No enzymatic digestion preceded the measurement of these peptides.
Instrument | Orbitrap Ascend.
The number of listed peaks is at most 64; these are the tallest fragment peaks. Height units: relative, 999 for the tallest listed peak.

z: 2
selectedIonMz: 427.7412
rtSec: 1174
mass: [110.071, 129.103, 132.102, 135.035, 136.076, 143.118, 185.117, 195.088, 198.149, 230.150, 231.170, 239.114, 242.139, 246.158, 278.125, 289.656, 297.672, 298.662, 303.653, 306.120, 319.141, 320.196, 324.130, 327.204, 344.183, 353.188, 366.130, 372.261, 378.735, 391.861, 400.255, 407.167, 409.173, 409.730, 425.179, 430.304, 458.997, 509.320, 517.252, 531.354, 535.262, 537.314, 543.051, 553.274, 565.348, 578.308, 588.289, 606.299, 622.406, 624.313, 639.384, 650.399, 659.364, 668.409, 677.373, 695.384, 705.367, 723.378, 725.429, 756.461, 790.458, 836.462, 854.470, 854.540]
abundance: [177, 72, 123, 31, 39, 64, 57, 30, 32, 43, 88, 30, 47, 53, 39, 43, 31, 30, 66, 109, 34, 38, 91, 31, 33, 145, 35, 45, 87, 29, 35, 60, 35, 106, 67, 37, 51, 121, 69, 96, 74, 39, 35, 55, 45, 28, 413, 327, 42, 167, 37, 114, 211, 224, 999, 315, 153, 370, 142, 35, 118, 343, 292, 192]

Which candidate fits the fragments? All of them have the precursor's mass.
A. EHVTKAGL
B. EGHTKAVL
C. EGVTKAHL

Answer: B
Ion types: b and y; matched: 3 for A, 11 for B and 4 for C.

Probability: 0.99
Fragment ions: 132.102 [y1 +L]; 231.170 [y2 +V]; 430.304 [y4 +KA]; 531.354 [y5 +T]; 668.409 [y6 +H]; 725.429 [y7 +G]; 324.130 [b3 +EGH]; 425.179 [b4 +T]; 553.274 [b5 +K]; 624.313 [b6 +A]; 723.378 [b7 +V]; 650.399 [y6-H2O]; 306.120 [b3-H2O]; 407.167 [b4-H2O]; 535.262 [b5-H2O]; 606.299 [b6-H2O]; 303.653 [b6-H2O²⁺]; 705.367 [b7-H2O]; 353.188 [b7-H2O²⁺]; 695.384 [a7]; 854.470 [precursor]; 400.255 [internal TKAV]; 110.071 [imm. H]